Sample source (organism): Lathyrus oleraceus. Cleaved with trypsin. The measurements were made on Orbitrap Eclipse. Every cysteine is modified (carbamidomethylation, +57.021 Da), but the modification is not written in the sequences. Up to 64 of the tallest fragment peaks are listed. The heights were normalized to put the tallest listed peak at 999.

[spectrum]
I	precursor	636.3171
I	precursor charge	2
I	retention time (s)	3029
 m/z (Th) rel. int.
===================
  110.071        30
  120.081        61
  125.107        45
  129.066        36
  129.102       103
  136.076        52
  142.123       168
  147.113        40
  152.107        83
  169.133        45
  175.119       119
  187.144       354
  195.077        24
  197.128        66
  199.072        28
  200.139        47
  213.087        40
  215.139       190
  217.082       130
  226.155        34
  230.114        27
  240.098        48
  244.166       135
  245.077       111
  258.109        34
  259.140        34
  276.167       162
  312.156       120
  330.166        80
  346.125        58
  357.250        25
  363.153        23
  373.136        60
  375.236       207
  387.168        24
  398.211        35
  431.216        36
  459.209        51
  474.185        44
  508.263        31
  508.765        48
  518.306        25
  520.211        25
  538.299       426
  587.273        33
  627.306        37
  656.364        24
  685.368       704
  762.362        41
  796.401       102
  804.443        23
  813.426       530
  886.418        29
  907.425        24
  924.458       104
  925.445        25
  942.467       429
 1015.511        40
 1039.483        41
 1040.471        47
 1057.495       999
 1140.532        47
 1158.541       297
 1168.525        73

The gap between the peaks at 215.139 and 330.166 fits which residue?
Observed 115.027, residue mass 115.027, matched to aspartate (D).

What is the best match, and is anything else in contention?
* LTDEQFYVTR (confidence 0.99)

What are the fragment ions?
Imm-F = 120.081, Imm-Y = 136.076, y1 = 175.119, a2 = 187.144, b2-H2O = 197.128, int TD-H2O = 199.072, b2 = 215.139, int TD = 217.082, int EQ-CO = 230.114, int EQ-H2O = 240.098, int DE = 245.077, int EQ = 258.109, y2-NH3 = 259.140, y2 = 276.167, b3-H2O = 312.156, b3 = 330.166, int TDE = 346.125, int DEQ = 373.136, y3 = 375.236, y6-H2O²⁺ = 398.211, a4 = 431.216, b4 = 459.209, int TDEQ = 474.185, y4 = 538.299, b5 = 587.273, y5 = 685.368, y6-NH3 = 796.401, y6 = 813.426, y7-H2O = 924.458, y7-NH3 = 925.445, y7 = 942.467, y8-H2O = 1039.483, y8-NH3 = 1040.471, y8 = 1057.495, y9-H2O = 1140.532, y9 = 1158.541

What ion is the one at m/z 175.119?
Identity of m/z 175.119: y1 - the last residue (R), charge 1+.

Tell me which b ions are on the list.
b2, b3, b4 and b5.

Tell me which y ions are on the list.
y1, y2, y3, y4, y5, y6, y7, y8 and y9.